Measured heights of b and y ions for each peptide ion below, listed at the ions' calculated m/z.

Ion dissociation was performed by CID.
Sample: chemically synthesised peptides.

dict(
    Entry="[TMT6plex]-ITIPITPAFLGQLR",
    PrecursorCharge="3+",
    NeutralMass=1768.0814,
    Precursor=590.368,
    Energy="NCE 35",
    msms=[(175.119, 2, "y1"), (237.145, 1, "y4²⁺"), (288.203, 6, "y2"), (343.254, 4, "b1"), (367.221, 3, "y6²⁺"), (416.262, 8, "y3"), (444.302, 2, "b2"), (451.266, 100, "y8²⁺"), (473.283, 51, "y4"), (501.790, 39, "y9²⁺"), (557.386, 33, "b3"), (558.332, 14, "y10²⁺"), (586.367, 3, "y5"), (606.859, 6, "y11²⁺"), (654.439, 2, "b4"), (663.401, 2, "y12²⁺"), (713.924, 2, "y13²⁺"), (733.436, 16, "y6"), (767.523, 19, "b5"), (804.473, 5, "y7"), (868.570, 50, "b6"), (901.525, 26, "y8"), (1002.573, 1, "y9"), (1036.660, 3, "b8"), (1183.729, 1, "b9")]
)

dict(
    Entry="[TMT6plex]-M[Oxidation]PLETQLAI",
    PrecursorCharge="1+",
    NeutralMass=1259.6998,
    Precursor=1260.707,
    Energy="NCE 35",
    msms=[(377.206, 4, "b1"), (587.342, 5, "b3"), (716.385, 17, "b4"), (817.433, 11, "b5"), (884.509, 23, "y8"), (945.491, 25, "b6"), (1058.575, 67, "b7"), (1129.612, 100, "b8")]
)

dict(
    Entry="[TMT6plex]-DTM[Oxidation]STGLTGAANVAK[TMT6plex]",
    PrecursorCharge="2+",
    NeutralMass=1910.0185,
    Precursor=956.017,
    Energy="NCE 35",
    msms=[(345.197, 29, "b1"), (376.276, 58, "y1"), (446.245, 21, "b2"), (447.313, 73, "y2"), (546.381, 27, "y3"), (593.280, 12, "b3"), (616.364, 12, "y11²⁺"), (659.880, 2, "y12²⁺"), (660.424, 46, "y4"), (680.312, 12, "b4"), (731.461, 54, "y5"), (733.398, 15, "y13²⁺"), (781.360, 19, "b5"), (783.922, 2, "y14²⁺"), (802.498, 23, "y6"), (838.381, 23, "b6"), (859.520, 100, "y7"), (960.568, 50, "y8"), (1052.513, 31, "b8"), (1073.652, 21, "y9"), (1109.535, 10, "b9"), (1130.673, 58, "y10"), (1180.572, 25, "b10"), (1231.721, 31, "y11"), (1251.609, 23, "b11"), (1318.753, 33, "y12"), (1365.652, 17, "b12"), (1464.720, 29, "b13"), (1465.788, 23, "y13"), (1535.757, 35, "b14"), (1566.836, 23, "y14")]
)

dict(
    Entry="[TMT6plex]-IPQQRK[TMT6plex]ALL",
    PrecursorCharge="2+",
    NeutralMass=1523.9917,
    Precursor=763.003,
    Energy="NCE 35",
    msms=[(316.223, 1, "y3"), (343.254, 32, "b1"), (568.366, 2, "b3"), (591.880, 59, "y8²⁺"), (605.395, 8, "b6²⁺"), (640.914, 38, "b7²⁺"), (673.481, 6, "y4"), (696.424, 9, "b4"), (697.456, 56, "b8²⁺"), (829.582, 3, "y5"), (852.525, 3, "b5"), (957.641, 2, "y6"), (1085.699, 1, "y7"), (1182.752, 100, "y8")]
)

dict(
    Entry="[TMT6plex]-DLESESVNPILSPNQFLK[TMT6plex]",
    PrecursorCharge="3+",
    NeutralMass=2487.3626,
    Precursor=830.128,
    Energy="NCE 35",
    msms=[(345.197, 100, "b1"), (376.276, 53, "y1"), (458.281, 60, "b2"), (488.295, 33, "y6²⁺"), (489.360, 40, "y2"), (531.811, 33, "y7²⁺"), (587.324, 53, "b3"), (588.353, 23, "y8²⁺"), (636.428, 30, "y3"), (644.895, 10, "y9²⁺"), (674.356, 17, "b4"), (693.421, 63, "y10²⁺"), (750.443, 43, "y11²⁺"), (764.487, 27, "y4"), (799.977, 70, "y12²⁺"), (803.398, 57, "b5"), (843.493, 3, "y13²⁺"), (878.530, 17, "y5"), (890.430, 13, "b6"), (951.530, 10, "y15²⁺"), (975.582, 80, "y6"), (989.499, 37, "b7"), (1062.615, 97, "y7"), (1072.594, 27, "y17²⁺"), (1103.542, 73, "b8"), (1175.699, 23, "y8"), (1313.679, 13, "b10"), (1385.835, 3, "y10"), (1426.763, 20, "b11"), (1513.795, 7, "b12")]
)

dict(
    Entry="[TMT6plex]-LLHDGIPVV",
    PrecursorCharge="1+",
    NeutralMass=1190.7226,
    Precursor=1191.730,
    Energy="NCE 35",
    msms=[(456.338, 4, "b2"), (593.397, 5, "b3"), (708.424, 32, "b4"), (736.399, 2, "y7"), (765.446, 23, "b5"), (849.483, 2, "y8"), (878.530, 100, "b6"), (975.582, 2, "b7"), (1074.651, 24, "b8")]
)

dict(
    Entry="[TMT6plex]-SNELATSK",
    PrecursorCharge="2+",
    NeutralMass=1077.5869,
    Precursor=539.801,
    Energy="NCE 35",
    msms=[(234.145, 22, "y2"), (260.160, 2, "y5²⁺"), (317.202, 8, "b1"), (324.682, 2, "y6²⁺"), (335.193, 33, "y3"), (381.703, 5, "y7²⁺"), (406.230, 21, "y4"), (431.245, 7, "b2"), (519.314, 61, "y5"), (560.288, 55, "b3"), (648.356, 5, "y6"), (673.372, 56, "b4"), (744.409, 100, "b5"), (762.399, 3, "y7"), (845.457, 56, "b6"), (932.489, 26, "b7")]
)

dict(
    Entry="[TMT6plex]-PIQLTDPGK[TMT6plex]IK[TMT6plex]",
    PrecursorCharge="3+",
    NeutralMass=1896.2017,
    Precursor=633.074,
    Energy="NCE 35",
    msms=[(376.276, 2, "y1"), (423.812, 1, "y3²⁺"), (440.307, 2, "b2"), (489.360, 1, "y2"), (500.850, 100, "y5²⁺"), (568.366, 2, "b3"), (665.429, 1, "y8²⁺"), (681.450, 2, "b4"), (704.932, 2, "b9²⁺"), (729.458, 1, "y9²⁺"), (761.474, 2, "b10²⁺"), (846.618, 2, "y3"), (897.524, 54, "b6"), (1000.692, 2, "y5")]
)

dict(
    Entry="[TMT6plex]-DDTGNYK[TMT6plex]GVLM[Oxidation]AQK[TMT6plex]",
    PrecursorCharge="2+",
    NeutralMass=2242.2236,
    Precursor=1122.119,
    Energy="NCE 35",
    msms=[(345.197, 11, "b1"), (376.276, 26, "y1"), (460.224, 32, "b2"), (504.334, 11, "y2"), (561.272, 7, "b3"), (575.371, 22, "y3"), (618.293, 7, "b4"), (626.832, 1, "b7²⁺"), (655.343, 1, "b8²⁺"), (674.923, 6, "y8²⁺"), (704.877, 8, "b9²⁺"), (722.407, 10, "y4"), (732.336, 15, "b5"), (756.455, 8, "y9²⁺"), (761.419, 11, "b10²⁺"), (813.476, 6, "y10²⁺"), (835.491, 24, "y5"), (841.987, 4, "y11²⁺"), (870.456, 10, "b12²⁺"), (892.511, 100, "y12²⁺"), (895.399, 15, "b6"), (934.559, 19, "y6"), (950.024, 76, "y13²⁺"), (991.581, 21, "y7"), (1252.657, 38, "b7"), (1309.679, 11, "b8"), (1348.839, 10, "y8"), (1408.747, 35, "b9"), (1511.902, 7, "y9"), (1521.831, 28, "b10"), (1625.945, 1, "y10"), (1668.867, 7, "b11"), (1682.966, 3, "y11"), (1739.904, 6, "b12"), (1784.014, 17, "y12"), (1867.962, 8, "b13"), (1899.041, 6, "y13")]
)